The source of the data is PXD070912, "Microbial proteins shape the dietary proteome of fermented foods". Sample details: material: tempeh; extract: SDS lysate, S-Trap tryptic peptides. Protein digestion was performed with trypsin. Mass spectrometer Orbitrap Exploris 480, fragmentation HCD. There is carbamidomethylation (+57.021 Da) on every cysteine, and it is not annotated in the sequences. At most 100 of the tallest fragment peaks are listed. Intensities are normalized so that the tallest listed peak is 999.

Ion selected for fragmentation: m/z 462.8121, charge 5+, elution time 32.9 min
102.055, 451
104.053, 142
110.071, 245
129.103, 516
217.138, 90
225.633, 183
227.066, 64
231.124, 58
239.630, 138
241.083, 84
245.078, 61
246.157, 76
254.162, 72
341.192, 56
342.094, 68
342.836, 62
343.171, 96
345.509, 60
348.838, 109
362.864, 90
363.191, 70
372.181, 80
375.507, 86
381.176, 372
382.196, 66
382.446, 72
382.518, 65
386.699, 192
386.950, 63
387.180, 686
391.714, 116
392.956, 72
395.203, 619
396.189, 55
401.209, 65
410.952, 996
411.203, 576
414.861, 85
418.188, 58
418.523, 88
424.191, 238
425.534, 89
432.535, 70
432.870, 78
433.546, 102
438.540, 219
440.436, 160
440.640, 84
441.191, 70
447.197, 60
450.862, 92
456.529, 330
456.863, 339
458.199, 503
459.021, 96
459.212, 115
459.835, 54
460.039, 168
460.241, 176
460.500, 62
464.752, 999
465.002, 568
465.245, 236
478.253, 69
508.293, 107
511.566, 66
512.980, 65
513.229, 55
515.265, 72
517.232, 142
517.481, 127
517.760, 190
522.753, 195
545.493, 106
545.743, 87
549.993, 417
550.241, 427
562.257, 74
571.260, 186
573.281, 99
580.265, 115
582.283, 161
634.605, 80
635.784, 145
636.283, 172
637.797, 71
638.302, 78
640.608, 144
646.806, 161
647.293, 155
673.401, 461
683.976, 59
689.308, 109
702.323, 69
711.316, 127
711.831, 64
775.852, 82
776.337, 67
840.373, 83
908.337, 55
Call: IMKEEEEEEESKKEEEER (90%)
Modifications: none; Elemental formula: C93H152N24O42S; Error: +1.1 ppm; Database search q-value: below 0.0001; Measured neutral mass: 2309.024 Da; Stretches of unproven order: I1-M2, K3-E5, S11-E14, E15-R18
What each peak is: 102.055 (imm. E), 104.053 (imm. M), 217.138 (a2), 345.509 (y8(3+)), 459.212 (p-H2O(5+)), 465.245 (y7-H2O(2+)), 517.760 (y8(2+)), 562.257 (y4), 573.281 (y9-H2O(2+)), 582.283 (y9(2+)), 637.797 (y10-H2O(2+)), 638.302 (y10-H2O(2+) iso1), 646.806 (y10(2+)), 689.308 (y16(3+)), 702.323 (y11-H2O(2+)), 711.316 (y11(2+)), 775.852 (y12(2+)), 840.373 (y13(2+))